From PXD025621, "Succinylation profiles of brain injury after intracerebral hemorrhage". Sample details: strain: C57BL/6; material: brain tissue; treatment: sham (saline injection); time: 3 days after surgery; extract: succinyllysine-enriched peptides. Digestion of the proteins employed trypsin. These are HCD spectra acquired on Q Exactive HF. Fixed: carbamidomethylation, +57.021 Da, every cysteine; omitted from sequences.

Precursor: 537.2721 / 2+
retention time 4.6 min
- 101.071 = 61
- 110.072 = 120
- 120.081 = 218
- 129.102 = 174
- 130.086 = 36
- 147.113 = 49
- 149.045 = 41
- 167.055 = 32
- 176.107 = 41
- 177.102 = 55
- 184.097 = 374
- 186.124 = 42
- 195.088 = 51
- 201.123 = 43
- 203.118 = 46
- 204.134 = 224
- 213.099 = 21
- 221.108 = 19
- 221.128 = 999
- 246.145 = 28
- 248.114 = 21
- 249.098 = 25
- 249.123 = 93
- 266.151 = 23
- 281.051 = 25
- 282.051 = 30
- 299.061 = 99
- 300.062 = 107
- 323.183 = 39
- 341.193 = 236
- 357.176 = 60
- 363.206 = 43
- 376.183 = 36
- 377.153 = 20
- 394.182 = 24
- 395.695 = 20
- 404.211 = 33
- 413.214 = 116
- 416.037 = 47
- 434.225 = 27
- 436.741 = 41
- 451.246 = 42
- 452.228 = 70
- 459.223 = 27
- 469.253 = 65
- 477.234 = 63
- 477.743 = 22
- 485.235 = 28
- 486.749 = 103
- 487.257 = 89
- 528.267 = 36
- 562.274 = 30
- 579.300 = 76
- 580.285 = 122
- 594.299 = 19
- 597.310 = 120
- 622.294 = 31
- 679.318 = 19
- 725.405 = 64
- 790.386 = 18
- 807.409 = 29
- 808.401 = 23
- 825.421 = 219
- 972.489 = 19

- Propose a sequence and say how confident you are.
  TFK(succ)QQHGK
Estimated confidence: near certain, 99%
Runners-up: nothing close

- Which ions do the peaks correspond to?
  101.071 imm(Q)
110.072 imm(H)
120.081 imm(F)
129.102 y1-18
130.086 y1-17
147.113 y1
186.124 y2-18
195.088 int. HG
204.134 y2
221.128 a2
249.123 b2
323.183 y3-18
341.193 y3
357.176 int. K(succ)Q
376.183 int. FK(succ)
394.182 int. QQH
413.214 y6^2
452.228 y4-17
459.223 b3-18
469.253 y4
477.234 b3
485.235 int. K(succ)QQ
486.749 y7^2
528.267 prec-18^2
580.285 y5-17
597.310 y5
622.294 int. K(succ)QQH
808.401 y6-17
825.421 y6
972.489 y7

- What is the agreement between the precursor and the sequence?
  The calculated m/z is 537.2724, so the error is -0.5 ppm.